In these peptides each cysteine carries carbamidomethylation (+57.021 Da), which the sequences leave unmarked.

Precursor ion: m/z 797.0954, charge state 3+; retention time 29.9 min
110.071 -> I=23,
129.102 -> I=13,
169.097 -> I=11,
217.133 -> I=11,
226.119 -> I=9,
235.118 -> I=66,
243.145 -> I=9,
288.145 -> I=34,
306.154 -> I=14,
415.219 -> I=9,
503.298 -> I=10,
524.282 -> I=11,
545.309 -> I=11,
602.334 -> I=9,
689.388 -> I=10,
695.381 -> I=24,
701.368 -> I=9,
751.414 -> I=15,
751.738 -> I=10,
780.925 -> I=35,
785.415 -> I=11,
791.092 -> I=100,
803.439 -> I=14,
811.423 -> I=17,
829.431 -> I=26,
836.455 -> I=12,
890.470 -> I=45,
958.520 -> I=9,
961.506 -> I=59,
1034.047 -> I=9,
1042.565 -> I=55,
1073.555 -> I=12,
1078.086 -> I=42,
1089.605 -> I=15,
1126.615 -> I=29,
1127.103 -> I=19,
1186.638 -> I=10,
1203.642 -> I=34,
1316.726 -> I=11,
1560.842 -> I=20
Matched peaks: immonium H at 110.071; int. PA at 169.097; int. QP at 226.119; b2 at 235.118; y4-H2O++ at 243.145; b3-H2O at 288.145; b3 at 306.154; b8++ at 415.219; y4 at 503.298; int. PAVQQ at 524.282; y10++ at 545.309; y11++ at 602.334; y6 at 689.388; y19+++ at 695.381; b7 at 701.368; y21+++ at 751.414; y21+++ M+1 at 751.738; y14++ at 780.925; y7-H2O at 785.415; prec-H2O+++ at 791.092; y7 at 803.439; b8-H2O at 811.423; b8 at 829.431; y15-NH3++ at 836.455; y8 at 890.470; y17++ at 958.520; y9 at 961.506; y19-NH3++ at 1034.047; y19++ at 1042.565; b10 at 1073.555; y20++ at 1078.086; y10 at 1089.605; y21++ at 1126.615; y21++ M+1 at 1127.103; b11 at 1186.638; y11 at 1203.642; y12 at 1316.726; y14 at 1560.842
Proposed sequence: HPAPAVQQPFINKASNSVLQSR (confident)
Theoretical neutral mass: 2388.2662 Da
Mass error: -0.8 ppm
Intensity explained: 97%
Bonds covered: 14 of 21
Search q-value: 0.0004
Precursor neutral mass: 2388.264 Da

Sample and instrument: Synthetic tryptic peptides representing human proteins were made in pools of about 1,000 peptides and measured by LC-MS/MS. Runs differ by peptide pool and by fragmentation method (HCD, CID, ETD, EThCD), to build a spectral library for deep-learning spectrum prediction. Recorded for this sample: run type: standard; material: synthetic tryptic peptide pool. Instrument = Orbitrap Fusion ETD; fragmentation = HCD. Material: synthetic peptides.